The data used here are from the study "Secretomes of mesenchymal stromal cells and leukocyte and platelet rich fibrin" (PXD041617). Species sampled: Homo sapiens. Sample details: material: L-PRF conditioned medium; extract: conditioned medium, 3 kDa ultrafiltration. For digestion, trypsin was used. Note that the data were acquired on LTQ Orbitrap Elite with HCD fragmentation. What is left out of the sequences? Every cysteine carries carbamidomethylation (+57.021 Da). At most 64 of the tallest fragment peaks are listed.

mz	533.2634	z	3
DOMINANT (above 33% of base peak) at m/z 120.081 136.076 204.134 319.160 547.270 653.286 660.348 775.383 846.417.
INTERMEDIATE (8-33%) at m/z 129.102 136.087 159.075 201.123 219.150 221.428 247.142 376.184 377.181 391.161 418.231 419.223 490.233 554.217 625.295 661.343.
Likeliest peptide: VFENYVADIEVDGK
How sure: 0.99
Molecular formula: C72H108N16O25; Calculated monoisotopic mass: 1596.7672 Da; Intensity explained: 84%; Bonds covered: 11 of 13; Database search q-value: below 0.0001; Neutral mass: 1596.768 Da; Cleavage: one end was not made by the enzyme; Residues the ladder does not order: V1-F2, G13-K14
Explained peaks: Imm-F = 120.08, y1-H2O = 129.10, Imm-Y = 136.08, y2 = 204.13, a2 = 219.15, b2 = 247.14, y3 = 319.16, b3 = 376.18, int(NYV) = 377.18, int(FEN) = 391.16, y4 = 418.23, b4 = 490.23, y5 = 547.27, a5 = 625.30, b5 = 653.29, y6 = 660.35, y7 = 775.38, y8 = 846.42